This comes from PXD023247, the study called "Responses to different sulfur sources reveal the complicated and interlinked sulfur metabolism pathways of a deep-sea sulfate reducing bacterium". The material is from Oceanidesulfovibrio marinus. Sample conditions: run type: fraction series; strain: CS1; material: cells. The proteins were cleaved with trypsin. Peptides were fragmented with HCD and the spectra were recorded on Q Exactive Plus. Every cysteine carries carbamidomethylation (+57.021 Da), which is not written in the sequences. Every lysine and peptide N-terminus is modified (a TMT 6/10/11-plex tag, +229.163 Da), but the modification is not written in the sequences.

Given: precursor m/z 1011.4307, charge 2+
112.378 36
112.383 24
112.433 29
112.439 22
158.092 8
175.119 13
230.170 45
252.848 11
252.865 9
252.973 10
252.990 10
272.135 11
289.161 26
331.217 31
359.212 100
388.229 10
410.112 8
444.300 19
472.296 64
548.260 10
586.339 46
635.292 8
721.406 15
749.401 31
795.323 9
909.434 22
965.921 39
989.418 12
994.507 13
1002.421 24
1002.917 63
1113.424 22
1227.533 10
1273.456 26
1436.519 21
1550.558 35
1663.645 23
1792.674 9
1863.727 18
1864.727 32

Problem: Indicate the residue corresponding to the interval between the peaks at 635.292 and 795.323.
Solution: The spacing of 160.031 matches cysteine (C) with carbamidomethylation, whose residue mass is 160.031.

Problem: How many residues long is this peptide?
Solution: The peptide is 15 residues long.

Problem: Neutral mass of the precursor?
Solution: The expression (m/z − 1.00728) × 2 evaluates to 2020.847 Da.

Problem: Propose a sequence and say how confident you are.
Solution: EINYCTGCCSCVGGR, probability 99%

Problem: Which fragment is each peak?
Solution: y1 at 175.119, y3 at 289.161, y4 at 388.229, y5 at 548.260, y6 at 635.292, y7 at 795.323, y10 at 1113.424, y11 at 1273.456, y12 at 1436.519, y13 at 1550.558, y14 at 1663.645, b1 at 359.212, b2 at 472.296, b3 at 586.339, b4 at 749.401, b5 at 909.434, b8 at 1227.533, y1-NH3 at 158.092, y3-NH3 at 272.135, a1 at 331.217, a2 at 444.300, a4 at 721.406, precursor-H2O 2+ at 1002.421, precursor-NH3 2+ at 1002.917, tag ion at 230.170